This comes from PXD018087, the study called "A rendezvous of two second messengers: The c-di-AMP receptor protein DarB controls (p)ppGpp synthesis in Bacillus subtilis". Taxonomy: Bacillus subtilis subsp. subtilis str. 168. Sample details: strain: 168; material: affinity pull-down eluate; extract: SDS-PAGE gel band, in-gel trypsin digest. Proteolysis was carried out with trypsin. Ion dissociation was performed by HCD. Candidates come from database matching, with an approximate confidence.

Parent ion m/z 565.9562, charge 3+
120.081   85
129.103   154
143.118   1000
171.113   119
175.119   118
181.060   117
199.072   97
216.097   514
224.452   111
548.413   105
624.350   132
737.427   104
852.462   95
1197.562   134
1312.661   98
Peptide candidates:
- GISQITDEDISFSKR (0.90)
Mods: none
Backbone bonds with an ion: 6 of 14
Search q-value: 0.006
Observed mass: 1694.847 Da
Residues whose order the peaks leave open: G1-I2, S3-I5, T6-E8, S11-K14
Marked peaks: 120.08 F immonium, 143.12 a2, 171.11 b2, 175.12 y1, 216.10 int. SQ, 624.35 y5, 737.43 y6, 852.46 y7, 1197.56 y10